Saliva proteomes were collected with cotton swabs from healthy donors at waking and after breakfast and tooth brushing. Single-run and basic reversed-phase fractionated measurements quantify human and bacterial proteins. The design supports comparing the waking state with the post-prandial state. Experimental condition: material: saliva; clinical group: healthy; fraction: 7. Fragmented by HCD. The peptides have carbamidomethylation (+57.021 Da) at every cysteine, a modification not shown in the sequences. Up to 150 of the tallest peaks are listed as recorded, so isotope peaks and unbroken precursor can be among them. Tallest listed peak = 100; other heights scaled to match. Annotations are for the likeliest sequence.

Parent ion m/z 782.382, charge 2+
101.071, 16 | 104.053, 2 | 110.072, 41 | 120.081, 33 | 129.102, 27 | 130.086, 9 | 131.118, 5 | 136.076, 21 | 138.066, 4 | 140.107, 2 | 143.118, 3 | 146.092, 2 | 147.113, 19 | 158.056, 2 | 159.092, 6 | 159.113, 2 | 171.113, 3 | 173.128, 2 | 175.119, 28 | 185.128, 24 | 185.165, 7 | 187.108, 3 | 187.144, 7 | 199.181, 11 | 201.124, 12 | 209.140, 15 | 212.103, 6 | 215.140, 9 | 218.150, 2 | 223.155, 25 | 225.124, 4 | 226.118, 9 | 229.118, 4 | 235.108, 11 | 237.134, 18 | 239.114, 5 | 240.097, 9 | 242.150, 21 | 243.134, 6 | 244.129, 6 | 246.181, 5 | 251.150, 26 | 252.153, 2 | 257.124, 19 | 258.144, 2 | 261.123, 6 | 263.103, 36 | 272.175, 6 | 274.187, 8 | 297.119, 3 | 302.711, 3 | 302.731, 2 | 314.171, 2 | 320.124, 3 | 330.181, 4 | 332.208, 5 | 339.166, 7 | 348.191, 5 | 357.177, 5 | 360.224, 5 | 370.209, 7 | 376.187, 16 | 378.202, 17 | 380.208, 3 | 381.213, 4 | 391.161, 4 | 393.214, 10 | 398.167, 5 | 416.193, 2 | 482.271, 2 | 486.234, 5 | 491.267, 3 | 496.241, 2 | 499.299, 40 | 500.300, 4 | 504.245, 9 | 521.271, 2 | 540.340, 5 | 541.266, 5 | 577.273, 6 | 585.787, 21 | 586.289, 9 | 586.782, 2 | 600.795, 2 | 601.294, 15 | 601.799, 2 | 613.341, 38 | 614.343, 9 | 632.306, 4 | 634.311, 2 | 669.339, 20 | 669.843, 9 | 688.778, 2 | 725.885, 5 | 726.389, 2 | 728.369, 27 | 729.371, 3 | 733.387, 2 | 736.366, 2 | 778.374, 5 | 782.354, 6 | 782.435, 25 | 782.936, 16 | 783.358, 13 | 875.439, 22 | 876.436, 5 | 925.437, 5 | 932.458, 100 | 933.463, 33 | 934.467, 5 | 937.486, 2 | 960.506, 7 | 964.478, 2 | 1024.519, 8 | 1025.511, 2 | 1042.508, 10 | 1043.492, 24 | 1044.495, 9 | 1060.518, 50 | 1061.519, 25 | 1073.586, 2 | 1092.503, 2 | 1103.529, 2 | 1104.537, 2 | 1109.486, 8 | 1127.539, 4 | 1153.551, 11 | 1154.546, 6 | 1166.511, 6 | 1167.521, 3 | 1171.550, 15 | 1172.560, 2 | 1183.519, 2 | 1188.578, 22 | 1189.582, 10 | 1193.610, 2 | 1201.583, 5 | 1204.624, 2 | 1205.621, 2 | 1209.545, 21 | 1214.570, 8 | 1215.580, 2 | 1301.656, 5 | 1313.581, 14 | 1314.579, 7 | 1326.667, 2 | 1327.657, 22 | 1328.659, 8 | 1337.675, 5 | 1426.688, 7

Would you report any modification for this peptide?
The answer is no.

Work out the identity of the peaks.
175.12 (y1), 274.19 (y2), 499.30 (y4), 613.34 (y5), 728.37 (y6), 875.44 (y7), 932.46 (y8), 1060.52 (y9), 1188.58 (y10), 1301.66 (y11), 263.10 (b2), 376.19 (b3), 504.25 (b4), 632.31 (b5), 482.27 (y4-NH3), 1042.51 (y9-H2O), 1043.49 (y9-NH3), 1171.55 (y10-NH3), 585.79 (y10-H2O++), 486.23 (b4-H2O), 235.11 (a2), 348.19 (a3), 201.12 (internal DI-CO), 212.10 (internal NP), 226.12 (internal PQ), 229.12 (internal DI), 242.15 (internal IQ), 257.12 (internal QQ), 320.12 (internal GFD), 357.18 (internal DIQ), 370.21 (internal IQQ), 101.07 (imm. Q), 120.08 (imm. F), 500.30 (y4 M+1), 586.29 (y10-H2O++ M+1), 614.34 (y5 M+1), 729.37 (y6 M+1), 876.44 (y7 M+1), 933.46 (y8 M+1), 934.47 (y8 M+2), 1044.50 (y9-NH3 M+1), 1061.52 (y9 M+1), 1172.56 (y10-NH3 M+1), 1189.58 (y10 M+1)

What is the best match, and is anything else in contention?
FDIQQGFDNPQVR 0.99

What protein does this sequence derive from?
Sterol-4-alpha-carboxylate 3-dehydrogenase, decarboxylating (NSDHL, Q15738), residues 67 to 79.